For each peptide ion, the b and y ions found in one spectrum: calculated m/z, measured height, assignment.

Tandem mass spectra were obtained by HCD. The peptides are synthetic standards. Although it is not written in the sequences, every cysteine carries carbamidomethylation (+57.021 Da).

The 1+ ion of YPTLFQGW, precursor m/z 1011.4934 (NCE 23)
<peaks>
750.382: 999 b6
622.324: 490 b5
807.404: 440 b7
537.246: 230 y4
475.255: 190 b4
390.177: 140 y3
848.430: 130 y7
650.330: 120 y5
751.377: 90 y6
362.171: 70 b3
261.123: 60 b2
</peaks>

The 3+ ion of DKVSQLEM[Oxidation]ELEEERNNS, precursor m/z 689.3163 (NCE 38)
<peaks>
877.365: 999 y7
748.322: 699 y6
619.279: 480 y5
244.129: 320 b2
343.198: 320 b3
490.237: 270 y4
800.415: 240 b7
990.449: 240 y8
671.372: 220 b6
558.288: 200 b5
1076.493: 160 b9
1119.491: 140 y9
430.230: 130 b4
106.050: 90 y1
947.450: 90 b8
400.711: 40 b7^2
220.093: 30 y2
336.190: 20 b6^2
474.229: 20 b8^2
</peaks>

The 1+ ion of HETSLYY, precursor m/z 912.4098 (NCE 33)
<peaks>
267.109: 999 b2
568.273: 250 b5
455.188: 240 b4
368.156: 230 b3
731.336: 220 b6
345.145: 80 y2
</peaks>

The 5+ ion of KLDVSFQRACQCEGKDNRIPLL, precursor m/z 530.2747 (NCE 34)
<peaks>
132.102: 999 y1
456.282: 214 b4
342.239: 167 y3
357.213: 167 b3
603.308: 167 b10^2
653.328: 167 y16^3
543.314: 131 b5
667.338: 131 b11^2
702.351: 119 y17^3
242.186: 95 b2
731.681: 95 b18^3
513.309: 83 y9^2
657.845: 83 y11^2
245.186: 71 y2
523.293: 48 b9^2
610.642: 48 y15^3
679.647: 48 b17^3
731.362: 48 y18^3
769.376: 48 b19^3
641.633: 36 b16^3
725.467: 36 y6
747.353: 36 b12^2
272.160: 24 b5^2
487.775: 24 b8^2
1025.610: 24 y9
484.798: 12 y8^2
764.384: 12 y19^3
</peaks>

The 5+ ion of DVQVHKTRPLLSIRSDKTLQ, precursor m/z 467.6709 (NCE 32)
<peaks>
147.076: 999 y1
631.706: 655 y16^3
586.019: 482 y15^3
543.321: 276 y14^3
215.103: 241 b2
664.729: 207 y17^3
260.160: 172 y2
616.015: 172 b16^3
524.293: 138 y9^2
644.380: 138 b11^2
658.713: 138 b17^3
685.904: 103 y12^2
577.672: 69 b15^3
637.377: 69 y11^2
707.415: 69 y18^3
343.161: 34 b3
489.303: 34 y4
</peaks>

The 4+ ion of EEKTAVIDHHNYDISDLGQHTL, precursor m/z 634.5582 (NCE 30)
<peaks>
776.855: 999 b13^2
555.289: 859 y5
768.361: 579 b20^3
934.427: 360 b16^2
870.432: 350 y8
518.239: 330 b13^3
668.373: 330 y6
370.208: 320 y3
783.400: 320 y7
833.397: 190 b14^2
334.690: 140 y6^2
623.287: 100 b16^3
719.341: 100 b12^2
637.810: 90 b11^2
658.341: 80 b6
886.452: 70 b8
132.102: 60 y1
498.267: 60 y4
825.387: 60 y14^2
876.913: 50 b15^2
435.719: 40 y8^2
488.235: 40 b4
559.272: 40 b5
580.788: 40 b10^2
1023.511: 40 b9
233.150: 30 y2
278.148: 30 y5^2
387.187: 30 b3
555.934: 30 b14^3
771.425: 30 b7
983.516: 30 y9
259.092: 20 b2
479.897: 20 b12^3
584.944: 20 b15^3
</peaks>

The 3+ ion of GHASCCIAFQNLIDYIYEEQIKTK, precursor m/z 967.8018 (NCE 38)
<peaks>
857.339: 999 b8
195.088: 789 b2
786.302: 519 b7
673.218: 490 b6
266.125: 450 b3
376.255: 430 y3
1004.408: 390 b9
1038.547: 390 y8
248.160: 290 y2
489.340: 210 y4
746.441: 200 y6
875.483: 190 y7
1132.466: 170 b10
1246.509: 170 b11
393.655: 160 b7^2
429.173: 150 b8^2
1429.721: 150 y11
680.300: 130 b12^2
147.113: 120 y1
513.187: 120 b5
1151.631: 120 y9
617.398: 110 y5
623.758: 90 b11^2
566.737: 80 b10^2
1359.593: 70 b12
1542.805: 70 y12
353.157: 60 b4
576.319: 50 y9^2
</peaks>

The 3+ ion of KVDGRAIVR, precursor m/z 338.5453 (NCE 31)
<peaks>
336.219: 999 y6^2
443.267: 789 y8^2
393.733: 420 y7^2
175.119: 230 y1
458.309: 90 y4
274.187: 40 y2
387.271: 40 y3
</peaks>

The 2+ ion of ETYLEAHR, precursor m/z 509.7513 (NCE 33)
<peaks>
512.258: 999 y4
625.342: 799 y5
788.405: 649 y6
383.215: 539 y3
175.119: 230 y1
312.178: 160 y2
394.706: 100 y6^2
231.098: 90 b2
445.230: 80 y7^2
313.174: 70 y5^2
394.161: 40 b3
</peaks>

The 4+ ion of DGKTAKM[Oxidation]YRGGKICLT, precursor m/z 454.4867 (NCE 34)
<peaks>
120.066: 999 y1
534.287: 190 y9^2
567.304: 120 y15^3
233.150: 110 y2
473.235: 100 b5
655.338: 100 b12^2
437.228: 90 b12^3
474.922: 80 b13^3
505.599: 70 y13^3
528.266: 70 b14^3
607.805: 70 y10^2
173.056: 60 b2
301.151: 60 b3
506.264: 60 y4
548.297: 60 y14^3
601.330: 40 b6
757.895: 40 y13^2
471.916: 30 y12^3
591.290: 30 b11^2
671.852: 30 y11^2
707.371: 30 y12^2
711.880: 30 b13^2
393.180: 20 y3
456.218: 20 b8^2
565.961: 20 b15^3
791.895: 10 b14^2
</peaks>

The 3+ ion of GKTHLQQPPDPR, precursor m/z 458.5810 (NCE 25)
<peaks>
272.172: 999 y2
551.786: 340 b10^2
793.432: 180 b7
581.304: 170 y5
397.219: 90 b7^2
445.746: 70 b8^2
175.119: 60 y1
291.156: 60 y5^2
665.373: 60 b6
424.230: 50 b4
484.251: 50 y4
333.190: 40 b6^2
537.314: 40 b5
186.124: 20 b2
709.363: 10 y6
</peaks>

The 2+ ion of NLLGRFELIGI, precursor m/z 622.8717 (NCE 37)
<peaks>
830.452: 999 b7
943.536: 649 b8
1017.609: 470 y9
189.123: 360 y2
904.525: 340 y8
132.102: 240 y1
228.134: 200 b2
1056.620: 90 b9
1113.641: 90 b10
341.218: 80 b3
554.341: 80 b5
302.207: 40 y3
</peaks>